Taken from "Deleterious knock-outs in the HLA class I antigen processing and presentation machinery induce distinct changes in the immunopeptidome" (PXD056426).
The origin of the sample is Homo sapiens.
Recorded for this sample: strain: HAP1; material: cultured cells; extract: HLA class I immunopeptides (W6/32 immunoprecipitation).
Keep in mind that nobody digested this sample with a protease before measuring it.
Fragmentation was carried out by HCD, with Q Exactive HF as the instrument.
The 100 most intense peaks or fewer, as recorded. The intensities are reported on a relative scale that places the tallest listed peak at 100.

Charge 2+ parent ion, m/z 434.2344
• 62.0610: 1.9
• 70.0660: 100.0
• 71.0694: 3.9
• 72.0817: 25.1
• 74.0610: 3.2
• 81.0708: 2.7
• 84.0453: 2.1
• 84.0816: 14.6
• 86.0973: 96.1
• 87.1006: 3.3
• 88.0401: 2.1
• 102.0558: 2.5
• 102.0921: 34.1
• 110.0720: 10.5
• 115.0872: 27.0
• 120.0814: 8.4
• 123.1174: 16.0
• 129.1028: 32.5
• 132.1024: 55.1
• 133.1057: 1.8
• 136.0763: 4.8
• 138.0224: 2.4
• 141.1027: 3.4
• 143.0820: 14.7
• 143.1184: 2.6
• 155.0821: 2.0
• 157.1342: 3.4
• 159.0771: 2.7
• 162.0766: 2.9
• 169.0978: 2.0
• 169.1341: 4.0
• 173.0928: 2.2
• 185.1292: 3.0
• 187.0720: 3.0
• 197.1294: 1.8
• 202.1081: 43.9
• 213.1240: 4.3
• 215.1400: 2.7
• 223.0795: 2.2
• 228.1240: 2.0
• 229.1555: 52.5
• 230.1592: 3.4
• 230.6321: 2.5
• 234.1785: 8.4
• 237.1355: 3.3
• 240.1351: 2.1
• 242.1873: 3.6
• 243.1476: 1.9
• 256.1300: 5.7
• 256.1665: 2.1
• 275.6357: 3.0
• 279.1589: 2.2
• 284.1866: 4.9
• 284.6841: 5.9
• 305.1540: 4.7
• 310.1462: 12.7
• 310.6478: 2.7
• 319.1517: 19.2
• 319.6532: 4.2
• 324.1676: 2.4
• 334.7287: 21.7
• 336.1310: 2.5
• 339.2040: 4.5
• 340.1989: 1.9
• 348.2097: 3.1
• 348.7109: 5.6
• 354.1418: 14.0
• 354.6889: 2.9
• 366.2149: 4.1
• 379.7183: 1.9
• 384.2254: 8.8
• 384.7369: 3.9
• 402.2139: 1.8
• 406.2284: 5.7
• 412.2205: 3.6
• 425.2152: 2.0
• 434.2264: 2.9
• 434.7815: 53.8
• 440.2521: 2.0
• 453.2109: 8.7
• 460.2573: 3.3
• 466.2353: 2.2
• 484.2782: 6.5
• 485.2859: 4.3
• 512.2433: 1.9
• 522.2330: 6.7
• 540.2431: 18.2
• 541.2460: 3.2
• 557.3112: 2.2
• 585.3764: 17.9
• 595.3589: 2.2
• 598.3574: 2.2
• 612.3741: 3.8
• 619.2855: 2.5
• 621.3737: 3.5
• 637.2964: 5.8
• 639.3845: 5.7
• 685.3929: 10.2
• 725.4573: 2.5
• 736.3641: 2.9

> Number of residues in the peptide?
Its length is 8 residues.

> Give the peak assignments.
70.07 = imm(P), 86.10 = imm(L/I), 132.10 = y1, 72.08 = imm(V), 319.15 = b6(2+), 540.24 = b5, 354.14 = b3, 310.15 = b6-H2O(2+), 110.07 = imm(H), 453.21 = b4, 522.23 = b5-H2O, 637.30 = b6, 319.65 = b6(2+) isotope, 169.13 = internal-PV-CO, 71.07 = imm(P) isotope, 87.10 = imm(L/I) isotope, 237.14 = internal-HV, 541.25 = b5 isotope, 736.36 = b7, 310.65 = b6-H2O(2+) isotope, 619.29 = b6-H2O, 102.06 = imm(E), 336.13 = b3-H2O, 324.17 = internal-HVS, 84.05 = imm(E-H2O), 425.22 = a4, 133.11 = y1 isotope, 197.13 = internal-PV

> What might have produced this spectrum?
SEHVSPVL
Probability: 98%

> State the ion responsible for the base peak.
The ion observed at m/z 70.0660 is imm(P). It represents the immonium ion of proline.

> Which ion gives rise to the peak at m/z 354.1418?
It is b3 at m/z 354.1418: the first 3 residues (SEH), charge 1+.